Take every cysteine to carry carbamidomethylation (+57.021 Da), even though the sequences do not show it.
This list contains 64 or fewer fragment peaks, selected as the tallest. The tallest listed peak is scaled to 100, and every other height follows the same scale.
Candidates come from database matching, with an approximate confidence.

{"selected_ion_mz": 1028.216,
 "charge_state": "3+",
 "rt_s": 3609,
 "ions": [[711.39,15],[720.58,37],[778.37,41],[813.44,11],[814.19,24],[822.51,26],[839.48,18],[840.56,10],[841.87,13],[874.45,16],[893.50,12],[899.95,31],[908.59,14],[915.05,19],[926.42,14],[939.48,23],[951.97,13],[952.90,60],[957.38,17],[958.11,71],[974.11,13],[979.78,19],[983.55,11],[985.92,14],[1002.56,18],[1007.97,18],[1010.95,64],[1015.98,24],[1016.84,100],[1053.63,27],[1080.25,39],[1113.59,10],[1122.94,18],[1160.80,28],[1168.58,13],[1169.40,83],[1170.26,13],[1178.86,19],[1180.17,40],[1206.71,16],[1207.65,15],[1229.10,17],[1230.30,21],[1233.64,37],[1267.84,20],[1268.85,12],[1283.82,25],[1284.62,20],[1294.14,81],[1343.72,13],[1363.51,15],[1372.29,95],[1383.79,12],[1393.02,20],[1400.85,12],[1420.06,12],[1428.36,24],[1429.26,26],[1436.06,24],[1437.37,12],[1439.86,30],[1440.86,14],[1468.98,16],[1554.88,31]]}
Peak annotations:
* 711.39 = y6+
* 839.48 = y7+ +K
* 1053.63 = y9+ +TI
* 1267.84 = y11+ +TI
* 1439.86 = y13+ +GD
* 720.58 = y13++
* 1554.88 = y14+ +N(+0.98)
* 778.37 = y14++
* 1169.40 = y21++
* 1233.64 = y22++ +K
* 1283.82 = y23++ +T
* 1393.02 = y25++ +SM
* 1428.36 = y26++ +A
* 985.92 = y27+++ +V
* 1400.85 = b13+
* 908.59 = b17++
* 1015.98 = b19++ +TI
* 1122.94 = b21++ +TI
* 822.51 = b15++ or y7-NH3+
* 841.87 = y15++ or b16-H2O++
* 952.90 = y26+++ or y8+
* 1383.79 = b13-NH3+ or y25-H2O++
* 1468.98 = b27++ or y27-H2O++
* 840.56 = y7+ isotope
* 1268.85 = y11+ isotope
* 1440.86 = y13+ isotope
Possible sequences:
- QVASMTKPTTIIEKN(+0.98)GDTITIKTQSTFK: probable
Calculated mass: 3081.6268 Da
Cleavages seen: 13 of 27
Protein match: Fatty acid-binding protein, heart (Fabp3, P11404)
Position in protein: 32-59

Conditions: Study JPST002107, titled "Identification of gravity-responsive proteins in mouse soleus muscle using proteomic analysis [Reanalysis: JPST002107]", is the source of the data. Sample species: Mus musculus. The digest was prepared with trypsin. Instrument used: LTQ Orbitrap Elite. Fragmentation used: CID. Fragments were measured at unit resolution, so match them within 0.5 m/z.